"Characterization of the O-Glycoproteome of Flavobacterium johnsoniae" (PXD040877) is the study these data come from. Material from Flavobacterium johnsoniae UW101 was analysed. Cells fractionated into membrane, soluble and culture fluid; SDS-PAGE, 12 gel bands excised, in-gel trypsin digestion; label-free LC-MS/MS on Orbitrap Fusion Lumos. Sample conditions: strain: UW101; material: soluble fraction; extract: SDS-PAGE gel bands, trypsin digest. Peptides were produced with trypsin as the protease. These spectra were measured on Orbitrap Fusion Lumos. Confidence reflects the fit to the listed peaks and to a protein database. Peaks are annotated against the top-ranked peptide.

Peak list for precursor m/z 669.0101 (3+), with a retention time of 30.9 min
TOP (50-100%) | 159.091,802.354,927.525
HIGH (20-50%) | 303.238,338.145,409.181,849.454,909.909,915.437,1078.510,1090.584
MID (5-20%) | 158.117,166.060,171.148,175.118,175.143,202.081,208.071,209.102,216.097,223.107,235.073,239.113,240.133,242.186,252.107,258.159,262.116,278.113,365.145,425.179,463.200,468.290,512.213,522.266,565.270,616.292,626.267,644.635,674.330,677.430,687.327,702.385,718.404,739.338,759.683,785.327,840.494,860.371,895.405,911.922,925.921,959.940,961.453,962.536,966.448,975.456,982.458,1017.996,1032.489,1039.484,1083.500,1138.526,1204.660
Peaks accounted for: y1 +K[Dimethyl] 175.143; y2 +K 303.238; y5 +NFL 677.430; y6 +Y 840.494; y7 +S 927.525; y8 +Y 1090.584; b5 616.292; b6 +A 687.327; b7 +D 802.354; b8 +L 915.437; y1-17 158.117; b2-17 240.133; b7-17 785.327; SYN internal 365.145; YNF internal 425.179; SYNF internal 512.213
Best candidate: KQETEADLYSYNFLKK[Dimethyl]
ID confidence: 85%
Competing matches: anything else 15%
Modifications: dimethylation on K16; Monoisotopic mass: 2004.0204 Da; Backbone bonds with an ion: 9 of 15; Source protein: Peptidase subfamily M48-like protein (Fjoh_0225, A5FNF7); Organism: Flavobacterium johnsoniae; Order not fixed by the main ion series: K1-E5, N12-L14